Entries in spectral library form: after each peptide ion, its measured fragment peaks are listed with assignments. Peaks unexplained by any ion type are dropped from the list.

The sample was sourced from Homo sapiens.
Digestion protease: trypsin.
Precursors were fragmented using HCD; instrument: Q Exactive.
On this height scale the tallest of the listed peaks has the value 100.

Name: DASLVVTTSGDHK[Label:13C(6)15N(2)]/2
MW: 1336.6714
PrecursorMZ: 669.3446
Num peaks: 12
137.117 22 y(1)-18
187.071 33 b(2)
256.093 53 b(3)-18
274.104 73 b(3)
292.186 47 y(2)
369.177 53 b(4)-18
387.188 35 b(4)
486.258 37 b(5)
652.315 23 y(6)
753.358 59 y(7)
852.437 100 y(8)
951.491 56 y(9)
Match confidence: very high

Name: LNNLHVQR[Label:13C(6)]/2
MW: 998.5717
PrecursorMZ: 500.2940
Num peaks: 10
110.072 83 imm H
181.140 64 y(1)
228.136 54 b(2)
342.180 45 b(3)
386.732 29 y(6)^2
408.269 55 y(3)
545.329 100 y(4)
658.407 43 y(5)
772.455 45 y(6)
886.495 45 y(7)
Match confidence: very high

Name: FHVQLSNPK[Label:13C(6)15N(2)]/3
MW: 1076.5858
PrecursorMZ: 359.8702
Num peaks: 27
101.072 8 imm Q
110.072 26 imm H
120.081 45 imm F
126.594 3 y(2)^2
137.117 21 y(1)-18
155.128 25 y(1)
202.083 10 SN internal
209.140 7 HV-28 internal
228.135 3 VQ internal
234.171 19 y(2)-18
237.135 6 HV internal
252.180 100 y(2)
257.140 11 a(2)
285.135 94 b(2)
304.175 3 b(5)-18^2
349.195 9 y(3)-17
365.193 5 HVQ internal
366.228 14 y(3)
384.204 49 b(3)
397.238 3 y(7)^2
435.245 4 y(4)-18
436.226 4 y(4)-17
453.257 54 y(4)
512.264 21 b(4)
566.339 14 y(5)
608.318 3 b(5)-17
793.468 3 y(7)
Match confidence: very high